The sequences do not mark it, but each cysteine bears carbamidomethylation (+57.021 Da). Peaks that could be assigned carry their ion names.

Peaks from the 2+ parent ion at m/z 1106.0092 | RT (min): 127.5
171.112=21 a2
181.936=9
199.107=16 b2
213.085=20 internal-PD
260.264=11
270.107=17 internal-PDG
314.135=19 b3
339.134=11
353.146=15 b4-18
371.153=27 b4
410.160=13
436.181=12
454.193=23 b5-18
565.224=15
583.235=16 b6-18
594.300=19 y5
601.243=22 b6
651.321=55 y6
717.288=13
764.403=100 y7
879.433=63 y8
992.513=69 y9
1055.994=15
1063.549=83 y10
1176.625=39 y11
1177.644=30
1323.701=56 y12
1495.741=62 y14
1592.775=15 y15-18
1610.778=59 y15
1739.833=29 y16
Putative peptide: TPDGTEN(deam)GDFLALDLGGTNFR [tentative]

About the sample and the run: The analysed material came from Homo sapiens. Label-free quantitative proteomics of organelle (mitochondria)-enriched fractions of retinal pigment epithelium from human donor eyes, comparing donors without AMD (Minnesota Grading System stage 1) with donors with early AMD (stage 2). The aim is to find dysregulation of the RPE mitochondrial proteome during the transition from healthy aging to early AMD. Sample conditions: material: retinal pigment epithelium, organelle-enriched fraction; clinical group: early AMD (Minnesota Grading System stage 2). Proteins were proteolysed with trypsin. Spectra from Orbitrap Fusion Lumos.